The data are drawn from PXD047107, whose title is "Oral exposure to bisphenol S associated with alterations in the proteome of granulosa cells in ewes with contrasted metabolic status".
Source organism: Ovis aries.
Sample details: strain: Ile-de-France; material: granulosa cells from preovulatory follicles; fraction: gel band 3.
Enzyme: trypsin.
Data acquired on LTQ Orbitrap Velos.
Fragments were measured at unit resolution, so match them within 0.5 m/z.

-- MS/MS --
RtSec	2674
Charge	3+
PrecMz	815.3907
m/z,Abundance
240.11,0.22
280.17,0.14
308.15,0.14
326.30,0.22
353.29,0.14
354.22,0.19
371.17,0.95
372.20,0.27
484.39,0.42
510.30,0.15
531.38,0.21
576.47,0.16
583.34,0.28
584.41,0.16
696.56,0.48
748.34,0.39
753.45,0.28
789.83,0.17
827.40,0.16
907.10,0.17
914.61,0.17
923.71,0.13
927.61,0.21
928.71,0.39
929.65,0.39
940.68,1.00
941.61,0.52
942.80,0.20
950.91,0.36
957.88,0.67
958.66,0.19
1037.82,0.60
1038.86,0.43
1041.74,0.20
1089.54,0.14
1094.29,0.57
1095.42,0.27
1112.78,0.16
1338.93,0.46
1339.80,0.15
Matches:
1. C[+57.0215]PLC[+57.0215]SC[+71.0371]SARPEATPFLVAHTR (confidence 0.70)
Matched peaks: 353.29 is b3-H2O | 371.17 is b3 | 372.20 is b3 13C | 484.39 is y4 | 531.38 is b4 | 583.34 is y5 | 696.56 is y6 | 748.34 is y13²⁺ | 827.40 is y15²⁺ | 923.71 is y8-NH3 | 940.68 is y8 | 941.61 is y8 13C | 957.88 is y17²⁺ | 1037.82 is y18²⁺ | 1041.74 is y9 | 1089.54 is b9-NH3 | 1094.29 is y19²⁺ | 1112.78 is y10 | 1338.93 is y12 | 1339.80 is y12 13C